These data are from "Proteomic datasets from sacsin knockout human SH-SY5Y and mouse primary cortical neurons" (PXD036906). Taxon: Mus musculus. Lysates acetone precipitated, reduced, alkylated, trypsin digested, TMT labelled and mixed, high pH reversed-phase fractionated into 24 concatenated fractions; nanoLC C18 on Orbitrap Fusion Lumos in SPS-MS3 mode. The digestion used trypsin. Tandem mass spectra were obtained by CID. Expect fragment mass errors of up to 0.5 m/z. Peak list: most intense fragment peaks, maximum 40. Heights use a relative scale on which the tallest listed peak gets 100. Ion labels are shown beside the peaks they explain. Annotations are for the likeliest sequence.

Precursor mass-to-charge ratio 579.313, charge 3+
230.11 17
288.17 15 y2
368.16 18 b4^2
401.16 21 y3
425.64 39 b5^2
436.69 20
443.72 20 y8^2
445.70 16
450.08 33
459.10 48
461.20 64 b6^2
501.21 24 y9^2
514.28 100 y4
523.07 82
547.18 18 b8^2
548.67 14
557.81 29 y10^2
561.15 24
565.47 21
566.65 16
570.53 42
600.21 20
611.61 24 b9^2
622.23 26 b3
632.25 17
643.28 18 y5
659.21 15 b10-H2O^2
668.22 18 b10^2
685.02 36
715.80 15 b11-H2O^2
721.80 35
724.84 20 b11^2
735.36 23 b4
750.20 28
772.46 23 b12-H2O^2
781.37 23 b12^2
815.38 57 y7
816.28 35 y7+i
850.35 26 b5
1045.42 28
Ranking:
- (+229.16)-NFMLDAN(+0.98)GELLIR	probable
PTMs: a TMT 6/10/11-plex tag on the N-terminus and deamidation on N7
Elemental formula: C74[13C]4H127N18[15N]O23S
Calculated monoisotopic mass: 1734.9177 Da
Explained intensity: 57%
Cleavages seen: 9 of 12
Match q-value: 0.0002
Protein: Contactin-1 (Cntn1, P12960)
Protein positions: 561-573
Protein's organism: Mus musculus
Neutral mass: 1734.917 Da
Residues whose order the peaks leave open: N1-M3, N7-G8